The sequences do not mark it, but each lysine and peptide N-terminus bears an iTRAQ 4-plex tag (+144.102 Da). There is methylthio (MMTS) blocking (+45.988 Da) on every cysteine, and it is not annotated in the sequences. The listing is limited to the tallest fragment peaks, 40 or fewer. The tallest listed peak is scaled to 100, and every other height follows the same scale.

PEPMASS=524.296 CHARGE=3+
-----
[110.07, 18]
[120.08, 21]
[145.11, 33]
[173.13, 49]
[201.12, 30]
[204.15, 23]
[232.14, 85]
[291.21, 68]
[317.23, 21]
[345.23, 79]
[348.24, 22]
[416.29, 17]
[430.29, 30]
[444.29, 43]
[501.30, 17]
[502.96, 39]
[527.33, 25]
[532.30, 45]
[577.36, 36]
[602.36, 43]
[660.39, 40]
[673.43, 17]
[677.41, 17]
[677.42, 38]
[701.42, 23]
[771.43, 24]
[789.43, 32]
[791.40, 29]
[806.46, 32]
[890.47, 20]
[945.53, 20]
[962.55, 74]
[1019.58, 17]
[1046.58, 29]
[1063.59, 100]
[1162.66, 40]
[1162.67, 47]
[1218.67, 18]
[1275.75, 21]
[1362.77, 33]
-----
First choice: SIVTGVEM[Oxidation]FRK
Probability: 99%
Modifications: oxidation on M8
Calculated mass: 1569.8792 Da
Bond coverage: 6 of 10
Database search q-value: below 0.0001
Stretches of unproven order: T4-G5, E7-R10
Labelled peaks: 291.21 [y1], 232.14 [b1], 345.23 [b2], 444.29 [b3], 602.36 [b5], 701.42 [b6], 430.29 [y2-NH3], 577.36 [y3-NH3], 677.42 [y4-CH4SO], 806.46 [y5-CH4SO], 962.55 [y7-CH4SO], 1063.59 [y8-CH4SO], 1162.67 [y9-CH4SO], 1275.75 [y10-CH4SO], 527.33 [b4-H2O], 204.15 [a1], 317.23 [a2], 416.29 [a3], 673.43 [a6], 502.96 [p-CH4SO+++], 120.08 [F immonium]

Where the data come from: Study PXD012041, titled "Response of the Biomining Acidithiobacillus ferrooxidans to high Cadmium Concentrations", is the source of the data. Sample organism: Acidithiobacillus ferrooxidans ATCC 53993. Sample conditions: strain: ATCC 53993; material: cells; itraq mix: control (114), adapted to 100 mM CdSO4 (115), 60 min shock in 75 mM CdSO4 (116). Enzyme used for proteolysis: trypsin. Acquired on TripleTOF 5600.